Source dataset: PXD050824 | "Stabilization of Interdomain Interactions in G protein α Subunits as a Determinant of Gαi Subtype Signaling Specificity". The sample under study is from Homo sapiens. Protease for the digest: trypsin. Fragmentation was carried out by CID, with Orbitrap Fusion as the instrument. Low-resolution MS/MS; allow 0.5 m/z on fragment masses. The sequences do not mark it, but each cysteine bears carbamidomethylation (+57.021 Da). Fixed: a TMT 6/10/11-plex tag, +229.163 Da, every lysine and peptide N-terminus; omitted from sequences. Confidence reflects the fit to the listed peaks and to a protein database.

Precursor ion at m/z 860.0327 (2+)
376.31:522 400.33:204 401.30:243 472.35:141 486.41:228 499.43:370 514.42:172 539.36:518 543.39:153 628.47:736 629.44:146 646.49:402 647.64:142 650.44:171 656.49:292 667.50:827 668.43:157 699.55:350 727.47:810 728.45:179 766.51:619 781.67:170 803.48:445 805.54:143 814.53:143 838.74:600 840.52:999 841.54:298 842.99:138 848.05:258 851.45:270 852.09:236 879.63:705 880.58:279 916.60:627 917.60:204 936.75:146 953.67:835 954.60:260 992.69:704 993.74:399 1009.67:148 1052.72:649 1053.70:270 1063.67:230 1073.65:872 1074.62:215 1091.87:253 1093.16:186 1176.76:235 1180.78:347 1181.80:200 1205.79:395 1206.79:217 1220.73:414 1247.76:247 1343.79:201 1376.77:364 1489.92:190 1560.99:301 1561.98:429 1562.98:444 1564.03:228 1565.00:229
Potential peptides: {"GNINVILVQYK": "almost certain"}
Modified residues: only the fixed ones | Theoretical neutral mass: 1718.0496 Da | Precursor error: +0.7 ppm | Neutral mass: 1718.051 Da
Peak identities: 376.31 -> y1; 401.30 -> b2; 486.41 -> a3; 514.42 -> b3; 539.36 -> y2; 628.47 -> b4; 629.44 -> b4 13C; 650.44 -> y3-NH3; 667.50 -> y3; 668.43 -> y3 13C; 727.47 -> b5; 728.45 -> b5 13C; 766.51 -> y4; 840.52 -> b6; 841.54 -> b6 13C; 879.63 -> y5; 880.58 -> y5 13C; 953.67 -> b7; 954.60 -> b7 13C; 992.69 -> y6; 993.74 -> y6 13C; 1052.72 -> b8; 1053.70 -> b8 13C; 1091.87 -> y7; 1180.78 -> b9; 1181.80 -> b9 13C; 1205.79 -> y8; 1206.79 -> y8 13C; 1343.79 -> b10